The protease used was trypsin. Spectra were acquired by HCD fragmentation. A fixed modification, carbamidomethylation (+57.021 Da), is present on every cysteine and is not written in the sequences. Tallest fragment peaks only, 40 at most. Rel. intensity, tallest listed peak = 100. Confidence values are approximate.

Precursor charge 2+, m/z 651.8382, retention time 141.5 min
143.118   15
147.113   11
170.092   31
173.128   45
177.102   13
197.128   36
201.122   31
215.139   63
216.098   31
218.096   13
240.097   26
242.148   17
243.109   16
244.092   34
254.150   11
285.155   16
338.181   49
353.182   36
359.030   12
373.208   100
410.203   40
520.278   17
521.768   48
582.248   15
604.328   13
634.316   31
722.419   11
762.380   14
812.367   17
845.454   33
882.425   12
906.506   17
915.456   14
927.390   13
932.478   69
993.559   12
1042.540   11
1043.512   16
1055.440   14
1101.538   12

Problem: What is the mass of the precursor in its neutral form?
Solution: 1301.662 Da, the result of (m/z minus 1.00728) times 2.

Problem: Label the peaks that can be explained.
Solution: y1 +K (147.11), y3 +PE (373.21), y4 +F (520.28), y5 +N (634.32), y6 +Q (762.38), y8 +GL (932.48), y8-NH3 (915.46), y9-H2O (1042.54), y9-NH3 (1043.51), y9-H2O 2+ (521.77), b3-H2O (353.18), b4-H2O (410.20), a2 (215.14), internal LQ (242.15), internal QN (243.11)

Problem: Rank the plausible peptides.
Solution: ELQGLQNFPEK
ID confidence: 0.99

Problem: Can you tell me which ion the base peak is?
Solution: m/z 373.208 is labelled y3, which refers to the last 3 residues (PEK), charge 1+.

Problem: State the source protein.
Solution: Protein UXT (UXT, Q9UBK9), residues 144 to 154.

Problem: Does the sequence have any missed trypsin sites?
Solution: None were missed.

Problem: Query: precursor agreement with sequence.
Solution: The deviation from the calculated m/z of 651.8381 is +0.2 ppm.